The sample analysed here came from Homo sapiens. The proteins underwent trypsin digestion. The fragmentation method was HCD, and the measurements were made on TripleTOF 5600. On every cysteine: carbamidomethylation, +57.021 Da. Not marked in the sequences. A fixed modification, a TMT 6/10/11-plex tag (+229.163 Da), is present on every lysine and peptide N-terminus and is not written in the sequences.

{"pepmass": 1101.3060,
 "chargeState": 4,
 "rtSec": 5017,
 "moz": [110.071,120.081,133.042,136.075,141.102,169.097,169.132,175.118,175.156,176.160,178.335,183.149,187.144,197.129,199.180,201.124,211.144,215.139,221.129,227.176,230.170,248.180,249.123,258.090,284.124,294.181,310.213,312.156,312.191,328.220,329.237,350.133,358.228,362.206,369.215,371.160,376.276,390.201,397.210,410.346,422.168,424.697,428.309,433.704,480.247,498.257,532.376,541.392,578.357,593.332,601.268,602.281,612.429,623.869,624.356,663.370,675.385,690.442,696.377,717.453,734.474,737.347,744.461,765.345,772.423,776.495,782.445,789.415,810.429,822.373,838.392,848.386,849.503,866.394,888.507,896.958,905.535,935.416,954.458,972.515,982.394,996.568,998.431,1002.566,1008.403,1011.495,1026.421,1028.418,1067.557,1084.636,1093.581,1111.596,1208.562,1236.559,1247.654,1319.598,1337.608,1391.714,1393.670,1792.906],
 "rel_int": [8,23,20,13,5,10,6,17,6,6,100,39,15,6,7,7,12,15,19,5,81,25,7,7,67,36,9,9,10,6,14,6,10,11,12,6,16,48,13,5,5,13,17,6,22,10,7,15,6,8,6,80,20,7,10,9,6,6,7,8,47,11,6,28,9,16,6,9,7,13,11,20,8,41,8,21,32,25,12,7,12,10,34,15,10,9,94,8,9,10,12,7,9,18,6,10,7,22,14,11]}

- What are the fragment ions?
  y1 +R 175.118
y2 +K 532.376
y4 +TT 734.474
y5 +D 849.503
y6 +F 996.568
y10 1391.714
y12++ +SV 789.415
y15 +GSA 1792.906
y15++ 896.958
y18++ +LLD 1067.557
b1 +C 390.201
b3 +PD 602.281
b4 +Y 765.345
b5 +T 866.394
b6 +C 1026.421
b8 +PI 1236.559
b9 +T 1337.608
y4-NH3 717.453
y7-NH3 1093.581
b5-H2O 848.386
b6-H2O 1008.403
b9-H2O 1319.598
a1 362.206
a4 737.347
a5 838.392
a6 998.431
a8 1208.562
PAD internal 284.124
PIT-H2O internal 294.181
ITI-H2O internal 310.213
PIT internal 312.191
ITI internal 328.220
PADI internal 397.210
PADIT internal 498.257
DTTK internal 675.385
immonium H 110.071
immonium F 120.081
immonium C(cam) 133.042
immonium Y 136.075
cleaved tag 230.170

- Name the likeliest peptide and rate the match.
  CPDYTCPITFSSPADITILLDGSASVGSHNFDTTKR
Match confidence: high

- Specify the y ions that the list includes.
  y1, y2, y4, y5, y6, y10, y12, y15 and y18.

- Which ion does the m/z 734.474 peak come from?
  You are looking at y4 at m/z 734.474, which corresponds to the last 4 residues (TTKR), charge 1+.

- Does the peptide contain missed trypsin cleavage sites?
  Cleavage was missed after K35, for a total of 1.